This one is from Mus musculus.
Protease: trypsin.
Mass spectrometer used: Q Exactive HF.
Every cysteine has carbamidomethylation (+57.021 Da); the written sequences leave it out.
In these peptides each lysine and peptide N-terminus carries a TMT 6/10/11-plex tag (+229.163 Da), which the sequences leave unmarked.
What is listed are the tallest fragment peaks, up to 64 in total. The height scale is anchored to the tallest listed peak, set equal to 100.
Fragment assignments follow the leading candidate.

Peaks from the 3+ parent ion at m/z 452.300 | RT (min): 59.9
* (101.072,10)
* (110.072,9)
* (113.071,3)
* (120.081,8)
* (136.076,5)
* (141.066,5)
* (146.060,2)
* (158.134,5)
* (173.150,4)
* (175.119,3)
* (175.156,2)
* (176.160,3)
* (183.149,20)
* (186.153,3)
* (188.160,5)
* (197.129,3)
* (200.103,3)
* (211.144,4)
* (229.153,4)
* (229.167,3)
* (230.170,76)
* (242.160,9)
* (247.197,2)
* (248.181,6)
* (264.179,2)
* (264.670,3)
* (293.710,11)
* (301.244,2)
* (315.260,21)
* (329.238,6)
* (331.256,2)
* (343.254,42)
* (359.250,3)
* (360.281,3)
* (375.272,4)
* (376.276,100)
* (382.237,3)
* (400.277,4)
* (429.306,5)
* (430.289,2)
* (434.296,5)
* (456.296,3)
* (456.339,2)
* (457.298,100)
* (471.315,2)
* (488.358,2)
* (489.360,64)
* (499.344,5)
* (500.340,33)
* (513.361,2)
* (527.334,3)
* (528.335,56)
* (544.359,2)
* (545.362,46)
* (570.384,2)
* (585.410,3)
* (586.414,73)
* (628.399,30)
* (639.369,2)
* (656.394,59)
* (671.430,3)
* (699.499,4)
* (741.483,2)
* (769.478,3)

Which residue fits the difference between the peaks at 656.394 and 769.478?
The interval measures 113.084 and matches leucine or isoleucine (L/I), residue mass 113.084.

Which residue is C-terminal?
Lysine, K.

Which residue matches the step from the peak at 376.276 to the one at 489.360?
The gap comes to 113.084. The residue that fits is leucine or isoleucine (L/I), residue mass 113.084.

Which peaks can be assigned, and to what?
376.276: y1
489.360: y2
586.414: y3
293.710: y3(2+)
699.499: y4
343.254: b1
457.298: b2
528.335: b3
656.394: b4
769.478: b5
359.250: y1-NH3
639.369: b4-NH3
315.260: a1
429.306: a2
500.340: a3
628.399: a4
741.483: a5
183.149: internal LP-CO
200.103: internal AQ
211.144: internal LP
101.072: imm Q
230.170: whole tag

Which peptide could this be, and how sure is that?
#1 INAQLPLK, probability 99%

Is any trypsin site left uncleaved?
Missed sites: 0.

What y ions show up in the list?
y1, y2, y3 and y4.